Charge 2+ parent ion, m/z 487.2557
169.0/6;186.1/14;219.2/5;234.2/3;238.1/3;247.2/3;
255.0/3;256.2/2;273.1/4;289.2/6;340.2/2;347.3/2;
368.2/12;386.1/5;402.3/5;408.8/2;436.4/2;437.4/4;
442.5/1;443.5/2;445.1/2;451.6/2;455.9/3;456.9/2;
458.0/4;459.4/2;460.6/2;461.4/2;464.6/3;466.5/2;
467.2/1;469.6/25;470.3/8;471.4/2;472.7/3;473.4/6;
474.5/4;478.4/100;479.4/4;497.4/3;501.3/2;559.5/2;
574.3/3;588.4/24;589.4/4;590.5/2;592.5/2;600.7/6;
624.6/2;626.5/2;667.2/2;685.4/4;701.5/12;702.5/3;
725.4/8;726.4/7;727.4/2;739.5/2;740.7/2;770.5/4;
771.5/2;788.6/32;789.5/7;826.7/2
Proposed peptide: GQSIDALNR
Reliability: near certain
Modified residues: none | Precursor error: -2.1 ppm | Explained intensity: 61% | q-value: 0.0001 | Protein: Large ribosomal subunit protein mL46 (Tb07.26A24.460, Q57X87) | Protein's organism: Trypanosoma brucei | Neutral mass: 972.497 Da
Ions assigned:
* 169.0 = b2-NH3
* 186.1 = b2
* 273.1 = b3
* 289.2 = y2
* 368.2 = b4-H2O
* 402.3 = y3
* 473.4 = y4
* 478.4 = prec-H2O 2+
* 501.3 = b5
* 588.4 = y5
* 589.4 = y5 iso1
* 685.4 = b7
* 701.5 = y6
* 702.5 = y6 iso1
* 770.5 = y7-H2O
* 788.6 = y7
* 789.5 = y7 iso1

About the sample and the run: Organism of origin: Trypanosoma brucei brucei TREU927. The sample: strain: TREU927; material: affinity-purified mitoribosomal small subunit assembly intermediate. The peptides come from proteins digested with trypsin. Note that the instrument was LTQ Orbitrap Elite. Low-resolution MS/MS; allow 0.5 m/z on fragment masses.